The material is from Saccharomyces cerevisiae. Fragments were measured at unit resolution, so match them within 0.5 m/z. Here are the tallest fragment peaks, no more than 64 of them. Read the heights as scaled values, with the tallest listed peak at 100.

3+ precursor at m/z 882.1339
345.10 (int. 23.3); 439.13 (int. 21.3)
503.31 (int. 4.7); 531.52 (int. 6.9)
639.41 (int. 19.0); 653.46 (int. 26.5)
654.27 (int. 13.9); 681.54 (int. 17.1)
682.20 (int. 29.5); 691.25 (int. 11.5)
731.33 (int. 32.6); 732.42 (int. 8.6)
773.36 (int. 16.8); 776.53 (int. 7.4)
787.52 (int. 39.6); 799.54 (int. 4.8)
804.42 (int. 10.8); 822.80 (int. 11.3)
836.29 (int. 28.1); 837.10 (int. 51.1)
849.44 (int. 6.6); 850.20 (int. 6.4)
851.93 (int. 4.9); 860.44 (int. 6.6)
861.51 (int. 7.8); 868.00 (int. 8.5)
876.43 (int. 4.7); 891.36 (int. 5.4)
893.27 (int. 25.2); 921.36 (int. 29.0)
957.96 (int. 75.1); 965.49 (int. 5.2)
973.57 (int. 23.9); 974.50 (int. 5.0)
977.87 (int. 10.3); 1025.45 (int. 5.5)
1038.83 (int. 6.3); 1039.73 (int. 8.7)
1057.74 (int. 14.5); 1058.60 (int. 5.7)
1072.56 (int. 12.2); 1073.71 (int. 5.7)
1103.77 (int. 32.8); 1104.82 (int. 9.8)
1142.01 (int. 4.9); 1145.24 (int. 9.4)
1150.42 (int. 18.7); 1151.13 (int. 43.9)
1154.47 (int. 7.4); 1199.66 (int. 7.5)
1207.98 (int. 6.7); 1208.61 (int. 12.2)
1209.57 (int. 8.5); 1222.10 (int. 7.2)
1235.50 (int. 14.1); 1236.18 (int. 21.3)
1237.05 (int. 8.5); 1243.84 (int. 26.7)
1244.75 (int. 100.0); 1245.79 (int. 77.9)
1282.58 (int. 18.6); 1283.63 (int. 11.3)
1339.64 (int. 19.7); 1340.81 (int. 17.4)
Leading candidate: (+229.16)-DWC(+57.02)LSGK(+229.16)GPLVLEYETYR
Confidence in the match: very strong
Chemical formula: C115[13C]8H188N26[15N]2O34S; Precursor mass error: +1.0 ppm; Explained intensity: 43%; Protein: Pyruvate dehydrogenase E1 component subunit alpha, mitochondrial (PDA1, P16387); Location: 291-308; Precursor neutral mass: 2643.380 Da; Order taken from the database: P9-L10, Y14-E15, T16-Y17
Annotated peaks:
957.96  b13²⁺
1103.77  b15²⁺
731.33  y5
921.36  y14²⁺
836.29  b11²⁺
653.46  b7²⁺
893.27  b12²⁺
345.10  b1
439.13  y3
1339.64  y11
1150.42  y17²⁺
1282.58  y10
1340.81  y11 isotope
1057.74  y16²⁺
1235.50  b17²⁺
1072.56  y8
691.25  b3
1283.63  y10 isotope
804.42  b4
977.87  y15²⁺
1145.24  b16-H2O²⁺
732.42  y5 isotope
849.44  y12²⁺
860.44  y6
1073.71  y8 isotope
891.36  b5
503.31  a2